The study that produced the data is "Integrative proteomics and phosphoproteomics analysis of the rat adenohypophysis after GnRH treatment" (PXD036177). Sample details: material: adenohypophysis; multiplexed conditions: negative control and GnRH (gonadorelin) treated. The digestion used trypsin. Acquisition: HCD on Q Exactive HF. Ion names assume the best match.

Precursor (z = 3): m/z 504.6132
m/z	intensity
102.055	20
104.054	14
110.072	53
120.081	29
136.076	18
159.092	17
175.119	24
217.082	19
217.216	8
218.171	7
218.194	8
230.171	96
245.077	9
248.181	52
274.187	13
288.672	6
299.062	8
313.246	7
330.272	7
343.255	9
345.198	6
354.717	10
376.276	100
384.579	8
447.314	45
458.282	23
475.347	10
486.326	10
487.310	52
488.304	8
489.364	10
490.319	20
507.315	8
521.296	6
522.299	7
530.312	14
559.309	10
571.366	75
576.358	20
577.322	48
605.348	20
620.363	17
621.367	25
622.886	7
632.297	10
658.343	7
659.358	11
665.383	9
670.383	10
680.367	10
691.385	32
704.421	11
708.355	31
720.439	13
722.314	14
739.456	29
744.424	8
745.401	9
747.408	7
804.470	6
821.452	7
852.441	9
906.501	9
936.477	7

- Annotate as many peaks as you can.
  * 376.28 = y1 +K(tmt)
* 447.31 = y2 +A
* 576.36 = y3 +E
* 691.39 = y4 +D
* 804.47 = y5 +I
* 343.26 = b1 +(tmt)-I
* 577.32 = b3 +M(ox)S
* 821.45 = b5 +MI
* 936.48 = b6 +D
* 559.31 = b3-H2O
* 102.06 = imm. E
* 104.05 = imm. M
* 230.17 = tag ion

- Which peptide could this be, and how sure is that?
  (tmt)-IM(ox)SMIDEAK(tmt), probability 99%